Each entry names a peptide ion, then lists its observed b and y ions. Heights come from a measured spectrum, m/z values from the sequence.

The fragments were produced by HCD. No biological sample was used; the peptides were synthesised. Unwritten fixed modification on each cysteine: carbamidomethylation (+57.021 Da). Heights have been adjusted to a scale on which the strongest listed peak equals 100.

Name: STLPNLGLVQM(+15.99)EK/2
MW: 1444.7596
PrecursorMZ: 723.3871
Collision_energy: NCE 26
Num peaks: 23
147.1128 1 y1
189.0870 5 b2
276.1554 1 y2
302.1711 1 b3
382.2046 1 y6++
399.2238 1 b4
423.1908 3 y3
513.2667 1 b5
524.2788 1 y9++
551.2494 7 y4
572.8052 100 y10++
626.3508 4 b6
629.3472 18 y11++
650.3178 9 y5
683.3723 1 b7
763.4019 4 y6
796.4564 1 b8
820.4233 26 y7
895.5247 1 b9
933.5074 8 y8
1047.5503 5 y9
1144.6030 33 y10
1257.6871 1 y11

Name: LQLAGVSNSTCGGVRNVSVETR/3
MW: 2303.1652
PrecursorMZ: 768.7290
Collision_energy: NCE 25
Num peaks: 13
242.1499 82 b2
276.1666 6 y2
355.2340 33 b3
426.2711 10 b4
483.2926 5 b5
582.3610 9 b6
717.8596 5 y13++
818.3970 17 y15++
861.9130 74 y16++
911.4472 16 y17++
939.9579 70 y18++
975.4765 83 y19++
1032.0186 100 y20++

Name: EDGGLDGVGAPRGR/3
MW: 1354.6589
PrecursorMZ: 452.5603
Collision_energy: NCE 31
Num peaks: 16
175.1190 3 y1
232.1404 1 y2
243.1508 2 y4++
245.0768 3 b2
278.6693 2 y5++
307.1801 14 y6++
356.7143 5 y7++
385.2250 98 y8++
442.7385 100 y9++
499.2805 20 y10++
527.7913 15 y11++
556.3020 40 y12++
613.3528 4 y6
613.8154 10 y13++
769.4427 1 y8
884.4697 1 y9

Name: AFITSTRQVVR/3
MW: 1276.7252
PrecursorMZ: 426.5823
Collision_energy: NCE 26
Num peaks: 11
175.1190 2 y1
219.1128 12 b2
274.1874 1 y2
332.1969 1 b3
379.7352 1 y6++
423.2512 7 y7++
433.2445 1 b4
473.7751 51 y8++
501.3144 1 y4
530.3171 100 y9++
603.8513 11 y10++

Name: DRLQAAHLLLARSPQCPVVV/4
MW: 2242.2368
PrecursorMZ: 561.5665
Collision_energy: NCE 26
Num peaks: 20
118.0863 32 y1
217.1547 19 y2
396.7092 5 b7++
453.2512 11 b8++
509.7932 11 b9++
556.7977 5 y10++
557.6531 18 b15+++
566.3353 8 b10++
601.8538 2 b11++
610.9967 100 b16+++
613.3397 10 y11++
643.3476 10 b17+++
655.3522 4 b6
676.3704 71 b18+++
679.9044 5 b12++
709.3932 8 b19+++
723.4204 4 b13++
835.9761 9 b15++
915.9914 23 b16++
1014.0520 7 b18++

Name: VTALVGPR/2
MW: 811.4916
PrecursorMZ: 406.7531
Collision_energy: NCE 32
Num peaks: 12
175.1190 11 y1
201.1234 19 b2
214.6344 1 y4++
271.1765 3 y5++
272.1605 7 b3
306.6950 1 y6++
329.1932 38 y3
385.2445 3 b4
428.2616 55 y4
541.3456 37 y5
612.3828 100 y6
713.4304 47 y7

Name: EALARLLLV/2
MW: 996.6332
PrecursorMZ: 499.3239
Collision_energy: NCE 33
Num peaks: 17
118.0863 71 y1
201.0870 39 b2
231.1703 70 y2
271.1583 1 b5++
314.1711 5 b3
327.7003 5 b6++
344.2544 1 y3
384.2423 2 b7++
385.2082 1 b4
541.3093 18 b5
613.4396 21 y5
654.3933 39 b6
684.4767 78 y6
767.4774 100 b7
797.5607 94 y7
868.5978 15 y8
880.5615 37 b8

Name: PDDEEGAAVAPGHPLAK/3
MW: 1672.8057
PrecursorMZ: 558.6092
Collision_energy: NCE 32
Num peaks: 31
147.1128 3 y1
213.0870 4 b2
218.1499 4 y2
283.1765 3 y5++
311.6872 1 y6++
328.1139 9 b3
331.2340 1 y3
360.2136 60 y7++
395.7321 15 y8++
428.2867 33 y4
445.2664 1 y9++
457.1565 13 b4
480.7849 1 y10++
544.8142 1 y12++
565.3456 5 y5
586.1991 10 b5
622.3671 12 y6
623.7704 1 b13++
643.2206 10 b6
714.2577 27 b7
719.4199 100 y7
764.3574 1 b16++
785.2948 63 b8
788.8837 1 y16++
790.4570 36 y8
884.3632 12 b9
889.5254 8 y9
955.4003 3 b10
960.5625 3 y10
1031.5996 1 y11
1088.6211 1 y12

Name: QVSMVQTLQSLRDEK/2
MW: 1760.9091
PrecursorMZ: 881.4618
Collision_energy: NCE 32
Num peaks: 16
147.1128 13 y1
228.1343 40 b2
276.1554 16 y2
315.1663 16 b3
446.2068 13 b4
658.8621 11 y11++
747.3995 37 y6
767.8983 37 y13++
808.4091 11 b14++
817.4326 100 y14++
875.4581 45 y7
988.5422 35 y8
1089.5898 56 y9
1217.6484 84 y10
1316.7168 49 y11
1534.7894 41 y13

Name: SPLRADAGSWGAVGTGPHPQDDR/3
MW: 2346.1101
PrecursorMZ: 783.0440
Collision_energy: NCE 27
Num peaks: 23
175.1190 26 y1
290.1459 75 y2
461.2123 11 y8++
511.7361 11 y9++
540.2469 30 y10++
549.7700 16 b11++
585.2885 31 b12++
589.7811 18 y11++
625.2996 12 y12++
630.2842 57 y5
634.8228 12 b13++
640.3413 23 b6
859.4239 47 b18++
864.3959 23 y7
921.4173 29 y8
1022.4650 11 y9
1029.4930 100 b21++
1079.4865 49 y10
1087.0065 24 b22++
1098.5327 14 b11
1169.5698 23 b12
1178.5549 11 y11
1268.6382 15 b13

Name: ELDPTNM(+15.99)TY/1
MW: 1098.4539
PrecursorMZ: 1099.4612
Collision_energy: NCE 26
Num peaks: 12
283.1288 1 y2
358.1609 2 b3
430.1642 6 y3
455.2137 1 b4
544.2072 15 y4
556.2613 3 b5
645.2549 3 y5
670.3043 9 b6
742.3076 100 y6
817.3397 22 b7
857.3345 21 y7
918.3873 16 b8

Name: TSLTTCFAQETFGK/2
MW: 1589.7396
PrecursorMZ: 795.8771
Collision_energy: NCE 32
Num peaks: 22
147.1128 14 y1
189.0870 66 b2
204.1343 56 y2
302.1711 31 b3
351.2027 50 y3
403.2187 28 b4
452.2504 67 y4
504.2664 2 b5
544.2475 11 y9++
581.2930 52 y5
594.7713 6 y10++
645.2952 3 y11++
664.2971 1 b6
709.3515 43 y6
745.3532 3 y13++
780.3887 85 y7
811.3655 2 b7
927.4570 86 y8
1087.4877 92 y9
1188.5354 100 y10
1289.5830 80 y11
1402.6671 9 y12

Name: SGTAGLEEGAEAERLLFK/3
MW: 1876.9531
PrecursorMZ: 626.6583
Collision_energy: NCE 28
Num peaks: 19
145.0608 4 b2
147.1128 7 y1
246.1084 17 b3
294.1812 8 y2
317.1456 5 b4
374.1670 2 b5
438.7687 1 y7++
487.2511 2 b6
567.3193 10 y10++
631.8406 13 y11++
696.3619 36 y12++
752.9039 18 y13++
781.4147 100 y14++
816.9332 54 y15++
867.4570 11 y16++
876.5302 2 y7
895.9678 4 y17++
1005.5728 2 y8
1133.6313 2 y10

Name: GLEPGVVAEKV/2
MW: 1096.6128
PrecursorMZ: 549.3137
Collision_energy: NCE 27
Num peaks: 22
118.0863 2 y1
171.1128 55 b2
246.1812 9 y2
273.1683 1 y5++
300.1554 14 b3
322.7025 1 y6++
351.2133 1 y7++
375.2238 4 y3
397.2082 1 b4
399.7396 63 y8++
446.2609 17 y4
454.2296 1 b5
464.2609 8 y9++
545.3293 20 y5
553.2980 13 b6
644.3978 2 y6
652.3665 2 b7
701.4192 7 y7
723.4036 1 b8
798.4720 100 y8
852.4462 1 b9
927.5146 9 y9